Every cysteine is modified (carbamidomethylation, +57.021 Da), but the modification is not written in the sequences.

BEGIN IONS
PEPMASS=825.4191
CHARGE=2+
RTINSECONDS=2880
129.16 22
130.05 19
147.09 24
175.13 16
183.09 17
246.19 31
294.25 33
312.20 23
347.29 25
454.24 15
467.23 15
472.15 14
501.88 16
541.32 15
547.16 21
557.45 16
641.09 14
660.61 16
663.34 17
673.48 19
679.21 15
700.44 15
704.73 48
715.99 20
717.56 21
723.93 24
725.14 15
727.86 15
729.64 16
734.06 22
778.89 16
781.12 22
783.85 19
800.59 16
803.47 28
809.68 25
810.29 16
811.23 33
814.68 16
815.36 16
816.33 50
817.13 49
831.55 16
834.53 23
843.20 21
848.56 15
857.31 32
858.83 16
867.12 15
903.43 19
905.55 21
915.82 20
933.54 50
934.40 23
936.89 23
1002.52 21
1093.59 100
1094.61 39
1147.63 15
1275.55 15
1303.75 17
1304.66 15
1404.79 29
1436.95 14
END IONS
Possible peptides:
1) SGADREAFVCPLTVK, 99%
Modifications: only the fixed ones
Mass error: -0.4 ppm
Cleavages seen: 7 of 14
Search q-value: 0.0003
Precursor neutral mass: 1648.824 Da
Peak labels: y1-H2O = 129.16, y1 = 147.09, y2 = 246.19, y3 = 347.29, y5 = 557.45, y11++ = 660.61, y6-NH3 = 700.44, y6 = 717.56, b8 = 834.53, b9 = 933.54, b9 M+1 = 934.40, b10 = 1093.59, b10 M+1 = 1094.61, b12 = 1303.75, b12 M+1 = 1304.66, b13 = 1404.79

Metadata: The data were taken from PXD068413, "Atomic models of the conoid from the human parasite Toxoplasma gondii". Sample origin: Toxoplasma gondii. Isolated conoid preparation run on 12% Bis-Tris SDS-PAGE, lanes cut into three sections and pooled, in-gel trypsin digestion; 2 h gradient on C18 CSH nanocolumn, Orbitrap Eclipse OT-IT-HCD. Peptides were generated by digestion with trypsin. MS instrument: Orbitrap Eclipse. Expect fragment mass errors of up to 0.5 m/z.